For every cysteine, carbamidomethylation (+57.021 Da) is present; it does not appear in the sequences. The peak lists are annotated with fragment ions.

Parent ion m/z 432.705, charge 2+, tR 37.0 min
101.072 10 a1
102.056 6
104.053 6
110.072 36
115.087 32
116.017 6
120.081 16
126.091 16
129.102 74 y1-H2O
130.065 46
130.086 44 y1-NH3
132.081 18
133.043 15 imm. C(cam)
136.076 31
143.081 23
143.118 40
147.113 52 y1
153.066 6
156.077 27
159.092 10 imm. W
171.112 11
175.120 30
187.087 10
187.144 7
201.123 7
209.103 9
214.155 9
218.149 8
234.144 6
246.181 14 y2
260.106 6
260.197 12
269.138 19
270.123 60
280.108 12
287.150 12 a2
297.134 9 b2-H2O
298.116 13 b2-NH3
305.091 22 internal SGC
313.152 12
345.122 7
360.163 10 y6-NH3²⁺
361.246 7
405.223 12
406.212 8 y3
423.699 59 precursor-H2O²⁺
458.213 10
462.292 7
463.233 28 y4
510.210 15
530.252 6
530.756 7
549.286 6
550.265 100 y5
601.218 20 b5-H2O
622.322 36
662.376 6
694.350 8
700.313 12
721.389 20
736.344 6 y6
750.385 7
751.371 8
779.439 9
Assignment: QWSGCVK
Assignment confidence: secure, 99%
Mods: only the fixed ones
Formula: C37H57N11O11S
Matched intensity: 42%
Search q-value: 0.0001
Organism: Mus musculus
Neutral mass: 863.395 Da
Order not fixed by the main ion series: none

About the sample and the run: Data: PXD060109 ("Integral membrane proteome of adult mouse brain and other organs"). Biological source: Mus musculus. Experimental condition: genotype: wild type; material: kidney; extract: integral membrane fraction (carbonate-extracted); time: adult. The protease used was trypsin.